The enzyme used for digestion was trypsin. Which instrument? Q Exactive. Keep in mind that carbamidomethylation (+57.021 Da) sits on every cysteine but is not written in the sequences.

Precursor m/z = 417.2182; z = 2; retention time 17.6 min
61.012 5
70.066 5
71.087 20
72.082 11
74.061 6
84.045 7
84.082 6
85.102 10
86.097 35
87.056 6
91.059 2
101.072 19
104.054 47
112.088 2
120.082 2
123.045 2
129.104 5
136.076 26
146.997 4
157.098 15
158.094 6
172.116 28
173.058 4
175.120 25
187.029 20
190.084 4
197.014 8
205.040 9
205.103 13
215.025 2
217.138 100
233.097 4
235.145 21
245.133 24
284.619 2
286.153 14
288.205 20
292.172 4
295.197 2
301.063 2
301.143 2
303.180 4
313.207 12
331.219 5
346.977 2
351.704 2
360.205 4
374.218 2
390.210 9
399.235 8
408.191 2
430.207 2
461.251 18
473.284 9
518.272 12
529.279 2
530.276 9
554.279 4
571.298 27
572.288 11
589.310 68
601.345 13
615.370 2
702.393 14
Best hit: MLQTANR
Confidence: 0.95
Mods: none; Chemical formula: C33H60N12O11S; Precursor mass error: -0.8 ppm; Explained intensity: 55%; Cleavages seen: 5 of 6; Neutral mass: 832.422 Da
Peak labels: 217.138 a2 | 589.310 y5 | 104.054 immonium M | 86.097 immonium L/I | 571.298 y5-H2O | 175.120 y1 | 245.133 b2 | 101.072 immonium Q | 461.251 y4 | 286.153 y5-H2O++ | 702.393 y6 | 572.288 y5-NH3 | 84.045 immonium Q-NH3 | 158.094 y1-NH3 | 74.061 immonium T | 87.056 immonium N | 360.205 y3 | 351.704 y6++ | 112.088 immonium R-NH3